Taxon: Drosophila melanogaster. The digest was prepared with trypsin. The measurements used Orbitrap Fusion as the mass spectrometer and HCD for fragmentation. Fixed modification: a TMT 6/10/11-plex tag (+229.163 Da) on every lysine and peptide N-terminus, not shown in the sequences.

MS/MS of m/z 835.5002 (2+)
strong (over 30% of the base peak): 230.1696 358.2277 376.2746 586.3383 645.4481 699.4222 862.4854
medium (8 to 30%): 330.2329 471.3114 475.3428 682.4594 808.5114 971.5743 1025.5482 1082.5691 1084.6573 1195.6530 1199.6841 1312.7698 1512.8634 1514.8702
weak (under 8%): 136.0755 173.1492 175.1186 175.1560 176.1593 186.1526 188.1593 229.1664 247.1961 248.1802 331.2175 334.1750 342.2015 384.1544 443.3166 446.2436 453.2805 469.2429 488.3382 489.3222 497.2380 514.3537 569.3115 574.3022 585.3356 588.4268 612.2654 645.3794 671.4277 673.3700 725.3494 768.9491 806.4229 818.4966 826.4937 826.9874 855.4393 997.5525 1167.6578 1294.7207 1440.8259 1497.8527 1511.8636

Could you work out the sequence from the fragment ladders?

Precursor record: m/z 835.5002 | charge 2+ | neutral mass 1668.986 Da.

Series: y; read from: C-terminus; start: water plus a proton (19.018):
y1 376.2746: +357.2568 = K(+229.16)
y2 475.3428: +99.0682 = V
y3 588.4268: +113.0840 = L/I
y4 645.4481: +57.0213 = G
y5 808.5114: +163.0633 = Y
y6 971.5743: +163.0629 = Y
y7 1084.6573: +113.0830 = L/I
y8 1199.6841: +115.0268 = D
y9 1312.7698: +113.0857 = L/I
Between the last y ion and the whole peptide (MH+): 357.22 = Q with the terminal +229.16

b-ion series, N-terminus onward, starting at 1.007 (a proton):
b1 358.2277: +357.2204 = Q with the terminal +229.16
b2 471.3114: +113.0837 = L/I
b3 586.3383: +115.0269 = D
b4 699.4222: +113.0839 = L/I
b5 862.4854: +163.0632 = Y
b6 1025.5482: +163.0628 = Y
b7 1082.5691: +57.0209 = G
b8 1195.6530: +113.0839 = L/I
b9 1294.7207: +99.0677 = V
Taking water and the last b ion from MH+ leaves 357.26 = K(+229.16)

QLDIYYGIVK matches; calculated mass 1668.986 Da. Telling L from I takes more than these masses.

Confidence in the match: secure, 99%
Peak identities: 136.08 = imm(Y), 230.17 = intact tag, 330.23 = a1+, 334.18 = internal YGI, 342.20 = internal LDI, 358.23 = b1+, 376.27 = y1+, 384.15 = internal YYG, 443.32 = a2+, 471.31 = b2+, 475.34 = y2+, 497.24 = internal IYYG, 569.31 = b3-NH3+, 586.34 = b3+, 588.43 = y3+, 645.45 = y4+, 671.43 = a4+, 699.42 = b4+, 808.51 = y5+, 826.49 = precursor-H2O++, 826.99 = precursor-NH3++, 862.49 = b5+, 971.57 = y6+, 997.55 = a6+, 1025.55 = b6+, 1082.57 = b7+, 1084.66 = y7+, 1167.66 = a8+, 1195.65 = b8+, 1199.68 = y8+, 1294.72 = b9+, 1312.77 = y9+